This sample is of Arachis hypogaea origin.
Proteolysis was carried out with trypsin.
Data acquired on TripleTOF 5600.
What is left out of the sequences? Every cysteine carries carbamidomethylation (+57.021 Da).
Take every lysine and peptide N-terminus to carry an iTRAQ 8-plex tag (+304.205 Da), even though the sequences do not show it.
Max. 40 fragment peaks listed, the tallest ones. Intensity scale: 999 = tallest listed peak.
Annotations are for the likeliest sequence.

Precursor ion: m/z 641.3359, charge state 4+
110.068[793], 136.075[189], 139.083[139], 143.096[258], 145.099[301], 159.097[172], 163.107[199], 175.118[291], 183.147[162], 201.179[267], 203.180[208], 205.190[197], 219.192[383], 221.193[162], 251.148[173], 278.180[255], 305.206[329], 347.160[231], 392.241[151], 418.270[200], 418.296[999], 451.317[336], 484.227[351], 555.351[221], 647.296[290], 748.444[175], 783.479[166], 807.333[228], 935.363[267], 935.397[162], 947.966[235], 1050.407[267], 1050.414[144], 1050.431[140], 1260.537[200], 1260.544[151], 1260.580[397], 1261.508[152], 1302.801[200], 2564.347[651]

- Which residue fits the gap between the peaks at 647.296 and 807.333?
  The gap is 160.037, which matches cysteine (C) with carbamidomethylation, residue mass 160.031.

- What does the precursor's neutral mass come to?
  M = (m/z − 1.00728) × 4 = 2561.314 Da.

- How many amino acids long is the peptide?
  The peptide has 16 residues.

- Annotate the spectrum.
  175.118 [y1 +R] | 484.227 [y4 +HGD] | 647.296 [y5 +Y] | 807.333 [y6 +C] | 935.363 [y7 +Q] | 1050.407 [y8 +D] | 1260.544 [y10 +PI] | 947.966 [y13++ +DSK] | 418.296 [b1 +L] | 555.351 [b2 +H] | 278.180 [b2++] | 783.479 [b4 +LD] | 392.241 [b4++] | 1302.801 [b6 +SK] | 748.444 [b8-NH3++] | 136.075 [Imm-Y]

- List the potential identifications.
  LHLDSKPIDQCYHGDR (confidence 99%)

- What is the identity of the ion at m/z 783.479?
  At m/z 783.479 the ion is b4, which denotes the first 4 residues (LHLD), charge 1+.

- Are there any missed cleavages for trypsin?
  No.